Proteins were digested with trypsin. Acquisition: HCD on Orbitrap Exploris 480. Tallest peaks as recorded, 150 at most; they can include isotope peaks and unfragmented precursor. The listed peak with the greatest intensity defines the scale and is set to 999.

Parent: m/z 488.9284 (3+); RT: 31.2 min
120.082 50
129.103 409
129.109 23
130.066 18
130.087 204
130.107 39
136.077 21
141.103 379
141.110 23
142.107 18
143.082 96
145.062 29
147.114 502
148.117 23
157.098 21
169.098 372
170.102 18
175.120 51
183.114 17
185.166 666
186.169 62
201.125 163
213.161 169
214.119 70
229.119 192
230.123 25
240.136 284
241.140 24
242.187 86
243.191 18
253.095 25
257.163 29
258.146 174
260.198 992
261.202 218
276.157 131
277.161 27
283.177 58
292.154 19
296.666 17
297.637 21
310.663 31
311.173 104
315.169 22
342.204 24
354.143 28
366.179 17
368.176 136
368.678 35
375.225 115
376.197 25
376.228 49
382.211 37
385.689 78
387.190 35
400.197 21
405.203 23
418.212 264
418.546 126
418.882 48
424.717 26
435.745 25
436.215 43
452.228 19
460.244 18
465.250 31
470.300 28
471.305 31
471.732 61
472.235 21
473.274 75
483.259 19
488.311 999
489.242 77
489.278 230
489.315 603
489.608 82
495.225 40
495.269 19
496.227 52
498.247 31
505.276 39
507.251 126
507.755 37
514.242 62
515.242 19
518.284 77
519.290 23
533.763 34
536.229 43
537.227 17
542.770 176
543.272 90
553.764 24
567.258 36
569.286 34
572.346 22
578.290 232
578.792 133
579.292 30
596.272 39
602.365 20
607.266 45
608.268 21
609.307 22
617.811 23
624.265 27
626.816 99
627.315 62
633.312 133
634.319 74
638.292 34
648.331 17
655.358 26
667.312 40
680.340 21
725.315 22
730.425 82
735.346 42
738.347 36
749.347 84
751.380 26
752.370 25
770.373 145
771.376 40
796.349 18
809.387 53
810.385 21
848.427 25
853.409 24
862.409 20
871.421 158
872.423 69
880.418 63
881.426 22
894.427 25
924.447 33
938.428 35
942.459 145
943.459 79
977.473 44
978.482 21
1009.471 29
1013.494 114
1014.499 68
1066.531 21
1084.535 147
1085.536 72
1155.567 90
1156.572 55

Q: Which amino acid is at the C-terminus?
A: Residue: lysine (K).

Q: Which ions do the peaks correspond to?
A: y1 +K (147.114) | y2 +E (276.157) | y3 +E (405.203) | y4 +L (518.284) | y5 +D (633.312) | y6 +H (770.373) | y6 2+ (385.689) | y7 +T (871.421) | y7 2+ (436.215) | y8 +A (942.459) | y8 2+ (471.732) | y9 +A (1013.494) | y9 2+ (507.251) | y10 +A (1084.535) | y10 2+ (542.770) | y11 +A (1155.567) | y11 2+ (578.290) | y12 2+ +P (626.816) | y12 3+ (418.212) | b2 +LV (213.161) | y1-H2O (129.103) | y1-NH3 (130.087) | y2-H2O (258.146) | y3-H2O (387.190) | y7-H2O (853.409) | y8-H2O (924.447) | y9-H2O 2+ (498.247) | y10-H2O (1066.531) | y10-H2O 2+ (533.763) | y11-H2O 2+ (569.286) | y12-H2O 2+ (617.811) | b10-H2O 2+ (465.250) | a2 (185.166) | prec-NH3 3+ (483.259) | PA-CO internal (141.103) | AA internal (143.082) | PA internal (169.098) | DL-CO internal (201.125) | AAA internal (214.119) | DL internal (229.119) | PAA internal (240.136) | HD internal (253.095) | PAAA internal (311.173) | AAAT internal (315.169) | THD internal (354.143) | HDL internal (366.179) | PAAAA internal (382.211) | HDLE internal (495.225) | PA-CO internal isotope (142.107) | y1 isotope (148.117) | PA internal isotope (170.102) | a2 isotope (186.169) | DL internal isotope (230.123) | PAA internal isotope (241.140) | y2 isotope (277.161) | y12 3+ isotope (418.546) | y12 3+ 2nd isotope (418.882) | y8 2+ isotope (472.235) | y9 2+ isotope (507.755) | y4 isotope (519.290) | y10 2+ isotope (543.272) | y11 2+ isotope (578.792) | y11 2+ 2nd isotope (579.292) | y12 2+ isotope (627.315) | y5 isotope (634.319) | y6 isotope (771.376) | y7 isotope (872.423) | y8 isotope (943.459) | y9 isotope (1014.499) | y10 isotope (1085.536) | y11 isotope (1156.572)

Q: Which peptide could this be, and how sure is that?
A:
1) LVPAAAATHDLEEK, firm, 99%